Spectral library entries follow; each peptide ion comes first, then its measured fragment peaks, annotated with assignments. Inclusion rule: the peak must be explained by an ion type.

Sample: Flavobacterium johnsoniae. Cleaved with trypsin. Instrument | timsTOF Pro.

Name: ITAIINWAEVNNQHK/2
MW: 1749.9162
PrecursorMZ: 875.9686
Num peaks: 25
268.166 14 b(3)-H2O
286.176 6 b(3)
371.264 8 a(4)
399.257 19 b(4)
494.335 4 b(5)-H2O
512.342 3 b(5)
526.270 4 y(4)
620.303 5 y(10)++
623.285 5 y(5)-NH3
640.313 19 y(5)
668.323 3 y(11)-NH3++
676.843 6 y(11)++
724.875 3 y(12)-NH3++
739.386 18 y(6)
768.896 13 y(13)++
795.430 3 b(7)-NH3
851.406 7 y(7)-NH3
867.462 6 prec-NH3++
868.424 29 y(7)
939.467 20 y(8)
1125.546 13 y(9)
1221.562 5 y(10)-H2O
1239.582 29 y(10)
1352.663 7 y(11)
1750.926 100 prec
ID confidence: 99%